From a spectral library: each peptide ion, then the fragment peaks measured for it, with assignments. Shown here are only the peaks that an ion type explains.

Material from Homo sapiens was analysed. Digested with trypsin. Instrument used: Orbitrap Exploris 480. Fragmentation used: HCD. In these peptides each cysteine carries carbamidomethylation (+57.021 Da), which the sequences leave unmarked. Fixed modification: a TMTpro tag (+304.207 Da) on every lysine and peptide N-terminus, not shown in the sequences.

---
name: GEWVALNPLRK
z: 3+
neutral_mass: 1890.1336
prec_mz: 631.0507
mass_to_charge: [159.091,305.214,362.235,451.319,463.282,491.278,677.355,700.936,720.916,748.433,776.425,800.531,817.556,847.465,931.599,960.540,1044.682,1115.722]
h: [30.53,100.00,15.78,94.77,16.60,25.44,75.82,44.24,24.33,19.86,52.07,42.36,44.24,74.05,31.97,19.44,37.81,54.00]
annotation: ["imm. W","cleaved tag","b1","y1","a2","b2","b3","y9^2","b10^2","a4","b4","y4-17","y4","b5","y5","b6","y6","y7"]
Assignment confidence: very high

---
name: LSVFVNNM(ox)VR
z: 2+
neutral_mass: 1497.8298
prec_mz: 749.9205
mass_to_charge: [112.087,120.081,158.092,175.118,257.160,274.187,305.214,390.302,418.298,471.265,505.329,576.402,585.308,586.387,604.397,684.378,717.921,822.540,831.445,850.533,930.512,964.575,1017.545,1050.623,1078.622,1081.545,1161.650,1306.707]
h: [1.83,7.57,2.78,16.64,2.19,4.64,13.04,6.22,12.56,1.88,6.17,2.64,1.58,2.06,9.20,2.23,100.00,1.35,5.86,8.41,3.08,4.32,18.13,3.99,2.79,4.15,1.35,2.82]
annotation: ["imm. R-17","imm. F","y1-17","y1","y2-17","y2","cleaved tag","a1","b1","y4-64","b2","a3","y5-64","b3-18","b3","y6-64","parent-64^2","a5","y7-64","b5","y8-64","b6","y9-64","a7","b7","y9","b8-64","b9-18"]
Assignment confidence: very high

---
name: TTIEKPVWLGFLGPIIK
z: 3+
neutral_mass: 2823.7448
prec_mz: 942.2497
mass_to_charge: [120.080,155.081,159.091,183.149,211.144,268.165,305.214,381.248,387.773,406.261,451.319,507.308,562.350,564.402,591.371,592.402,620.392,639.898,675.434,677.486,689.431,700.380,721.439,749.434,758.471,774.539,776.482,782.471,831.560,839.013,867.523,944.644,997.599,1026.111,1038.665,1091.713,1131.176,1148.734,1153.744,1181.735,1261.819,1377.857,1447.895,1563.940,1644.018,1677.016]
h: [13.62,5.96,5.22,10.46,6.04,5.71,27.12,4.47,3.49,13.80,80.65,11.19,4.78,53.97,53.82,3.93,15.07,7.81,26.83,6.76,69.08,3.93,3.60,23.52,3.00,60.62,3.30,54.17,100.00,44.18,59.28,29.60,19.39,19.27,3.72,10.94,3.99,38.75,5.16,24.82,15.56,9.42,11.98,3.99,10.49,3.41]
annotation: ["imm. F","int. GP","imm. W","int. PI-28","int. PI","int. LGP","cleaved tag","int. LGPI","y4^2","b1","y1","b2","int. EK","y2","b5^2","a3","b3","b6^2","int. IEK","y3","b7^2","int. PVWLGF","a4","b4","int. EKPV","y4","int. TIEK","b8^2","y5","b9^2","b10^2","y6","b12^2","b13^2","y13^2","y7","b15^2","y8","a5","b5","y9","b7","y10","b8","y12","b9"]
Assignment confidence: very high

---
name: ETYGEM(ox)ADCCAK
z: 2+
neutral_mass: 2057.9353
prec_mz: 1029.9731
mass_to_charge: [305.214,434.256,451.319,522.357,535.304,670.375,682.386,698.368,755.389,842.416,856.433,884.432,957.441,997.974,1013.454,1111.515,1153.534,1217.529,1297.581]
h: [19.33,34.61,43.25,22.09,20.46,6.26,10.84,20.07,11.53,28.82,9.92,19.10,16.61,100.00,7.57,12.70,14.20,8.10,10.63]
annotation: ["cleaved tag","b1","y1","y2","b2","a3","y3","b3","b4","y4","a5","b5","y5","parent-64^2","b6-18","y7-64","b8-64","b8","y9-64"]
Assignment confidence: very high

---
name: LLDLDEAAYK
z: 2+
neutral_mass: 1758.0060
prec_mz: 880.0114
mass_to_charge: [136.075,305.214,390.303,418.298,451.319,614.384,646.409,756.456,759.490,874.518,885.496,1000.527,1341.721,1342.729]
h: [54.84,73.76,28.20,52.89,100.00,11.97,42.07,11.31,15.29,24.08,23.97,22.97,10.20,14.83]
annotation: ["imm. Y","cleaved tag","a1","b1","y1","y2","b3","y4","b4","b5","y5","y6","y9","y9 M+1"]
Assignment confidence: very high